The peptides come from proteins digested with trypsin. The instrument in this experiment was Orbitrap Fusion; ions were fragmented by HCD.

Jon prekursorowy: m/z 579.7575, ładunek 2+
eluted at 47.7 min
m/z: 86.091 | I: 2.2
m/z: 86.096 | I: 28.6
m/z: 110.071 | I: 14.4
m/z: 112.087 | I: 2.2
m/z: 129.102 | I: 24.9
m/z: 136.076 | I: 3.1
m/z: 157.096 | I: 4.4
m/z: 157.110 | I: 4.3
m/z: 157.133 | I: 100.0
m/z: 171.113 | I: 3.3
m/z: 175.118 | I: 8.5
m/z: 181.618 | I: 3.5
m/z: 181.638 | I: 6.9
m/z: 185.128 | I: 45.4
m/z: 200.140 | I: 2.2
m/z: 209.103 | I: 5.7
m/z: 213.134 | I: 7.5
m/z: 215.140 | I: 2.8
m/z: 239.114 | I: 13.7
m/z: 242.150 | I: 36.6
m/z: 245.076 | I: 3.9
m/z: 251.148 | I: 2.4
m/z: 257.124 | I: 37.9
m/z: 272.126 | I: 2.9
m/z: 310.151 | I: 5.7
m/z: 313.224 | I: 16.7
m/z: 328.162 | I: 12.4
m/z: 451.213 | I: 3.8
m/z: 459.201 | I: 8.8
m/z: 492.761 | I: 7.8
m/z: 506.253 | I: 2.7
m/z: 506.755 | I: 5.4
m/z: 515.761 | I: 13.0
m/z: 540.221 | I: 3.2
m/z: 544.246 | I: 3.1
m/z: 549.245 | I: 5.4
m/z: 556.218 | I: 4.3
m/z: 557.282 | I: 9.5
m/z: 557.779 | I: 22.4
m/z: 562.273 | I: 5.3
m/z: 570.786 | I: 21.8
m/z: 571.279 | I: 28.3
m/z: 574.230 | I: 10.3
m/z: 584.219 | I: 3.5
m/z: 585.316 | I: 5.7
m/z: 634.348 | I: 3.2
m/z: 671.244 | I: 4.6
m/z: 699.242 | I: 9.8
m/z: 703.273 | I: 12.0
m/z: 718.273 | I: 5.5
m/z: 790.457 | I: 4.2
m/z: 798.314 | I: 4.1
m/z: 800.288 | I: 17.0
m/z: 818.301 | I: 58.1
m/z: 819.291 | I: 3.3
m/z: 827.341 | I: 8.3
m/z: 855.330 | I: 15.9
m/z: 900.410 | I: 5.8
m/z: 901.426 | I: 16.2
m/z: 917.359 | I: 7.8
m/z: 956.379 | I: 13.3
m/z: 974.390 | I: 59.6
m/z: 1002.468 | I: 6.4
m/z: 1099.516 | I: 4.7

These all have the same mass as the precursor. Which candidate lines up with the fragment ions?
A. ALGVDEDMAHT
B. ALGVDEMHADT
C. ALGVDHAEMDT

Final answer: A, ALGVDEDMAHT. Matched b and y ions: 10 for A, 8 for B and 7 for C.

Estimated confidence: 0.99
Identified fragments: imm. L/I 86.096; imm. H 110.071; internal GV-CO 129.102; internal GV 157.096; a2 157.133; internal LG 171.113; b2 185.128; internal AH 209.103; y2-H2O 239.114; b3 242.150; internal DE 245.076; y2 257.124; internal GVD 272.126; y3-H2O 310.151; y3 328.162; y4 459.201; y5-H2O 556.218; y5 574.230; y6 703.273; y7-H2O 800.288; y7 818.301; y8 917.359; y9-H2O 956.379; y9 974.390